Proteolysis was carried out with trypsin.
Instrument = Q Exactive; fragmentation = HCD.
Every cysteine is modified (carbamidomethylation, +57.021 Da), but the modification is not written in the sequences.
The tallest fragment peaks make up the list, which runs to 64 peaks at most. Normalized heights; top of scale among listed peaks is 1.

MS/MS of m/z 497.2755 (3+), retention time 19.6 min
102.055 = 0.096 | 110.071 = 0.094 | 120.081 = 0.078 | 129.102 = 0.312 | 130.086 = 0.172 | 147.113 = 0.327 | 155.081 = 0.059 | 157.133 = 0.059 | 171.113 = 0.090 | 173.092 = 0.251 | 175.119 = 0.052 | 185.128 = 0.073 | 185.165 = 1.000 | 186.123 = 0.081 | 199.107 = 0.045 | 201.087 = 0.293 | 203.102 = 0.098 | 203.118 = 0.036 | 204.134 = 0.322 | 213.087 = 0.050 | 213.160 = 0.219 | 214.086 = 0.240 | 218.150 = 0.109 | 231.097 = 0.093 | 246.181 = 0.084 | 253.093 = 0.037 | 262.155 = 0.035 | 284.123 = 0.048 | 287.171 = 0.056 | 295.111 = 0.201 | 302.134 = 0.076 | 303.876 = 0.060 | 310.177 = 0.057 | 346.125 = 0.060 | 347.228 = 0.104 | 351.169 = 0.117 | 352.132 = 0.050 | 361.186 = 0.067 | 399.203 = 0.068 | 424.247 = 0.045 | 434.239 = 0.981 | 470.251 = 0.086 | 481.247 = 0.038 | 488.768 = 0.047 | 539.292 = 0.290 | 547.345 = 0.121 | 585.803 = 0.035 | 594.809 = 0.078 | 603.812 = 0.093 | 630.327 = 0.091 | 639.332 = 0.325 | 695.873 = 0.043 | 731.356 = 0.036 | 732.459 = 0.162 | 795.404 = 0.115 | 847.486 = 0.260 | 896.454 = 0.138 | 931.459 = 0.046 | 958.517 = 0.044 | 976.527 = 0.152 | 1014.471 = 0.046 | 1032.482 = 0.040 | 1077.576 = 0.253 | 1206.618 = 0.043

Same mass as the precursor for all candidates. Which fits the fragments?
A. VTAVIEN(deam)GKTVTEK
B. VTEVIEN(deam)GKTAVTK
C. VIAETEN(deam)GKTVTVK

VIAETEN(deam)GKTVTVK (C).

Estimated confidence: firm
Peak assignments: y1 at 147.113, y2 at 246.181, y3 at 347.228, y5 at 547.345, y7 at 732.459, y8 at 847.486, y8^2+ at 424.247, y9 at 976.527, y9^2+ at 488.768, y10 at 1077.576, y10^2+ at 539.292, y11 at 1206.618, y11^2+ at 603.812, y12^2+ at 639.332, y13^2+ at 695.873, b2 at 213.160, y1-H2O at 129.102, y1-NH3 at 130.086, y9-H2O at 958.517, y11-H2O^2+ at 594.809, y12-H2O^2+ at 630.327, a2 at 185.165, IA-CO internal at 157.133, AE-CO internal at 173.092, IA internal at 185.128, GK internal at 186.123, AE internal at 201.087, ET-CO internal at 203.102, ET-H2O internal at 213.087, ET internal at 231.097, AET-H2O internal at 284.123, GKT internal at 287.171, AET internal at 302.134, TEN(deam) internal at 346.125, imm. E at 102.055